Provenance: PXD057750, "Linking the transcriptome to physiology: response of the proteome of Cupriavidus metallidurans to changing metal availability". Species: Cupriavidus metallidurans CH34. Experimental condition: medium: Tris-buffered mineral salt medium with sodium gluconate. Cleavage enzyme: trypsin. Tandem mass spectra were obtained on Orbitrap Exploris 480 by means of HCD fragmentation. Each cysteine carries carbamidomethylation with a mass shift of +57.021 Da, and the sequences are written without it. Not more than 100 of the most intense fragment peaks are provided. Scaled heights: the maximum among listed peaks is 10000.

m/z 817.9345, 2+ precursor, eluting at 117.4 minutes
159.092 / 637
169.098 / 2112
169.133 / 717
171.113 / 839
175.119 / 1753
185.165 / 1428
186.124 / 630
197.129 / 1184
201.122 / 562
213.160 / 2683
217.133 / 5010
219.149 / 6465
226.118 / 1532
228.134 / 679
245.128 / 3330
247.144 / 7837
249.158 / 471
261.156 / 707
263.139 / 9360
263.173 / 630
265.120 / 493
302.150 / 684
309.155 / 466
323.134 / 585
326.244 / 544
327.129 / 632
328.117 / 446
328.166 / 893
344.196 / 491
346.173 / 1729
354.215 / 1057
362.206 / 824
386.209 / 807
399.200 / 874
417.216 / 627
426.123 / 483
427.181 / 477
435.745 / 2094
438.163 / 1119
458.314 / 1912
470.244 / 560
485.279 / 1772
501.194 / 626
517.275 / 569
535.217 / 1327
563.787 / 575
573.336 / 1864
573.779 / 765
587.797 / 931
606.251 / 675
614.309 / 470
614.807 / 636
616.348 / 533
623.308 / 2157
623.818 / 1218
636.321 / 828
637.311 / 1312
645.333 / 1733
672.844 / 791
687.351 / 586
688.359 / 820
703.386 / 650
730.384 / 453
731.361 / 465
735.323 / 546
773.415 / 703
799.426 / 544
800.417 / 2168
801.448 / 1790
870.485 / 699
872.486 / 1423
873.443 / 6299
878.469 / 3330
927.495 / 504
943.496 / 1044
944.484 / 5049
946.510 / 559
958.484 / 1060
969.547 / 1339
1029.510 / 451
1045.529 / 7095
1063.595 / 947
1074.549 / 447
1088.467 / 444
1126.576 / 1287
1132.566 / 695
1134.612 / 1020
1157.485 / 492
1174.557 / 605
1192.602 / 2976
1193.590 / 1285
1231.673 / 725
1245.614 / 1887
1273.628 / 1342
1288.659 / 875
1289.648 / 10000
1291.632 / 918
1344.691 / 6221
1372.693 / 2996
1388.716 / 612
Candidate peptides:
  FVVPFTAGGAN[Deamidated]DLVAR: 0.98
Mods: deamidation on N11
Error: +4.9 ppm
Matched intensity: 40%
Measured neutral mass: 1633.854 Da
Order not shown by the fragments: F1-V2, G8-A10, L13-A15
Fragment matches:
mz,ion
175.12,y1
219.15,a2
247.14,b2
328.17,int PFT-18
344.20,int VPF
346.17,int PFT
417.22,int PFTA
458.31,y4
573.34,y5
587.80,y12-18^2
636.32,y13-18^2
645.33,y13^2
688.36,y6
873.44,y9
944.48,y10
1045.53,y11
1192.60,y12
1289.65,y13
1372.69,b14-17
1388.72,y14